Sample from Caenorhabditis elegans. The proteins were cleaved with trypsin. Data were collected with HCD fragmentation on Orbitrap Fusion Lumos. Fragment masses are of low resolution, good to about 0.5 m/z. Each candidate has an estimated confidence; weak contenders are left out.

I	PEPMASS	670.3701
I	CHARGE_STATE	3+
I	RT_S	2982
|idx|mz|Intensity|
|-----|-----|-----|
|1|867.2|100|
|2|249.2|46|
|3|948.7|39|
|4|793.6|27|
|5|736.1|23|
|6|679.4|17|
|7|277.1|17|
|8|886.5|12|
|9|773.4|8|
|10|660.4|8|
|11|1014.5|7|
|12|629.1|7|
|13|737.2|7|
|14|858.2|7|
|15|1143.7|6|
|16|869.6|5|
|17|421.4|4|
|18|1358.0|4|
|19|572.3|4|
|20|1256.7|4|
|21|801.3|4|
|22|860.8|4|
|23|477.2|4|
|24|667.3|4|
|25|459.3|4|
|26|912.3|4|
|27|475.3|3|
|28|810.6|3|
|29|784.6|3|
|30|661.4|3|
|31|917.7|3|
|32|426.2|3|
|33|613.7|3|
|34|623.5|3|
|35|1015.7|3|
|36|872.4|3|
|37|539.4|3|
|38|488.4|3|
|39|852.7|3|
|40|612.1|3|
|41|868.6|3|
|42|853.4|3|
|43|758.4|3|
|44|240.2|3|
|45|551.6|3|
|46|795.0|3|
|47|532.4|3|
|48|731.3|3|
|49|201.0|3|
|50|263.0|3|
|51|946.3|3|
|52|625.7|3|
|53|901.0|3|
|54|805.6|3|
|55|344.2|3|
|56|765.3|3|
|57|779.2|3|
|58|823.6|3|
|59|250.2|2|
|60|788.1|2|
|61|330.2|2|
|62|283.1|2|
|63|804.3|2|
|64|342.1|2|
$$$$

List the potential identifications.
{"LYFDITLEKLIQRDEL": 0.99}

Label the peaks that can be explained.
532.4 = y4, 660.4 = y5 +Q, 773.4 = y6 +I, 886.5 = y7 +L, 1143.7 = y9 +EK, 1256.7 = y10 +L, 629.1 = y10²⁺, 679.4 = y11²⁺ +T, 736.1 = y12²⁺ +I, 793.6 = y13²⁺ +D, 867.2 = y14²⁺ +F, 948.7 = y15²⁺ +Y, 277.1 = b2 +LY, 249.2 = a2, 661.4 = y5 isotope

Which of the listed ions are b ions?
b2.